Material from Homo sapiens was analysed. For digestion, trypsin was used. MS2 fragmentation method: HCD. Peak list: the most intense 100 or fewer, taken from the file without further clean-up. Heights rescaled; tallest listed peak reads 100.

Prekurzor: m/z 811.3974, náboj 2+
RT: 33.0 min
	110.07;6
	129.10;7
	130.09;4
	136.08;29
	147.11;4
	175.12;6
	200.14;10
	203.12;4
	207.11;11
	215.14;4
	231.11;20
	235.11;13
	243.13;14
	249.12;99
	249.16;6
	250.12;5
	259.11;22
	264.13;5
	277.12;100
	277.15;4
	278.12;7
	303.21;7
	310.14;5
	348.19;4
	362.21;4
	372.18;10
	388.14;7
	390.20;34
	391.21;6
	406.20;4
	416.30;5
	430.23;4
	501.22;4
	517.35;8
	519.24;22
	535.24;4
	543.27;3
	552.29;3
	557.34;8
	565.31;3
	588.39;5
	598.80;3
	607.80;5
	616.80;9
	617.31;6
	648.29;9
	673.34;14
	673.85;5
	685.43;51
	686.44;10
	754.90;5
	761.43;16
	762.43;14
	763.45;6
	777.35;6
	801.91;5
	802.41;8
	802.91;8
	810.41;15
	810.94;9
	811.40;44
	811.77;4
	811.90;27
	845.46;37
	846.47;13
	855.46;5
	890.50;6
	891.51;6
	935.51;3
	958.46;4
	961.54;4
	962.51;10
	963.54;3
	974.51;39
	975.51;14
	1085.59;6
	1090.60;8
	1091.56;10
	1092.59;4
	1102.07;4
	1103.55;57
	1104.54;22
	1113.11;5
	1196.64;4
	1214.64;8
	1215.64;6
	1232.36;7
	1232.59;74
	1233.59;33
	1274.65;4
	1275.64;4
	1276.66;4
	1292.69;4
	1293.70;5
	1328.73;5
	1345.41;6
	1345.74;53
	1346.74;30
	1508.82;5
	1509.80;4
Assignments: 277.12 -> b2, 249.12 -> a2, 1232.59 -> y10, 1103.55 -> y9, 685.43 -> y6, 811.40 -> precursor 2+, 974.51 -> y8, 845.46 -> y7, 390.20 -> b3, 1233.59 -> y10 M+1, 136.08 -> Y immonium, 811.90 -> precursor 2+ M+1, 519.24 -> b4, 1104.54 -> y9 M+1, 259.11 -> b2-H2O, 243.13 -> internal LE, 975.51 -> y8 M+1, 673.34 -> y11 2+, 846.47 -> y7 M+1, 686.44 -> y6 M+1, 372.18 -> internal LEE, 616.80 -> y10 2+, 648.29 -> b5, 517.35 -> y4, 388.14 -> internal EEE, 278.12 -> b2 M+1, 303.21 -> y2, 129.10 -> y1-H2O, 249.16 -> internal YL-CO, 391.21 -> b3 M+1, 607.80 -> y10-H2O 2+, 416.30 -> y3, 250.12 -> a2 M+1, 277.15 -> internal YL, 535.24 -> internal YLEE, 147.11 -> y1, 501.22 -> internal LEEE, 362.21 -> a3, 406.20 -> internal YLE, 215.14 -> internal TL, 130.09 -> y1-NH3, 543.27 -> y9-H2O 2+
Top hit: (+42.01)-AYLEEEC(+57.02)PATLRK, 99%
Formula: C70H112N18O24S
Cleavages seen: 10 of 12
Protein match: Zinc-alpha-2-glycoprotein (AZGP1, P25311)
Protein positions: 180-192
Protein's organism: Homo sapiens
Order not shown by the fragments: A1-Y2, P8-A9